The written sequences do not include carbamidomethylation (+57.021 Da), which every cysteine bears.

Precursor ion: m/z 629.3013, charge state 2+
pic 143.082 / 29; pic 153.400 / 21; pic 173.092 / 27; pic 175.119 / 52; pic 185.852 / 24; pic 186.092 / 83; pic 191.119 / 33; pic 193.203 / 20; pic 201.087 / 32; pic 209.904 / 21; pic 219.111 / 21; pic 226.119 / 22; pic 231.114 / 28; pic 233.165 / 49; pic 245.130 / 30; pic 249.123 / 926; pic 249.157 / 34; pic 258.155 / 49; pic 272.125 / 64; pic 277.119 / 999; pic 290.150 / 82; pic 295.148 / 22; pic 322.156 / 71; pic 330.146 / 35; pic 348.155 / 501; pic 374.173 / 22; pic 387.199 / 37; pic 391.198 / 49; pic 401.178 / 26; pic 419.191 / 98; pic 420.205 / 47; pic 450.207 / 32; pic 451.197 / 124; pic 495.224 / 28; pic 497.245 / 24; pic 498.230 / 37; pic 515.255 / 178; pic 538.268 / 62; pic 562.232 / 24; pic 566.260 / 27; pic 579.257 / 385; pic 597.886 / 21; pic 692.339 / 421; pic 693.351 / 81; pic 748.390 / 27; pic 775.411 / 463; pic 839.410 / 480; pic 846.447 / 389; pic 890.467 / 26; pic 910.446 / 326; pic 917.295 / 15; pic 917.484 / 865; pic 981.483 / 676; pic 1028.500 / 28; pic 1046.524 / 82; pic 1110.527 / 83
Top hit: FEAAFIQEM(ox)R [firm]
Modified residues: oxidation on M9 | Precursor error: +1.7 ppm | Share of listed intensity explained: 92% | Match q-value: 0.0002 | Protein's organism: Ramazzottius varieornatus | Precursor neutral mass: 1256.588 Da
Peak annotations: [(175.12, "y1"), (322.16, "y2"), (451.20, "y3"), (579.26, "y4"), (692.34, "y5"), (839.41, "y6"), (420.21, "y6 2+"), (910.45, "y7"), (981.48, "y8"), (1110.53, "y9"), (277.12, "b2"), (348.16, "b3"), (419.19, "b4"), (566.26, "b5"), (258.16, "y2-CH4SO"), (387.20, "y3-CH4SO"), (515.26, "y4-CH4SO"), (562.23, "y4-NH3"), (775.41, "y6-CH4SO"), (846.45, "y7-CH4SO"), (917.48, "y8-CH4SO"), (1046.52, "y9-CH4SO"), (330.15, "b3-H2O"), (401.18, "b4-H2O"), (249.12, "a2"), (391.20, "a4"), (538.27, "a5"), (143.08, "int. AA"), (173.09, "int. EA-CO"), (191.12, "int. AF-CO"), (201.09, "int. EA"), (219.11, "int. AF"), (272.13, "int. EAA"), (290.15, "int. AAF")]

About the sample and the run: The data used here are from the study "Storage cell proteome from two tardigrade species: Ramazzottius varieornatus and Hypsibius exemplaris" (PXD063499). The study covers Ramazzottius varieornatus and Hypsibius exemplaris. Recorded for this sample: material: storage cells; treatment: starved 48 h. The peptides result from digestion with trypsin. The mass spectrometer used was Orbitrap Exploris 480, with HCD as the fragmentation method.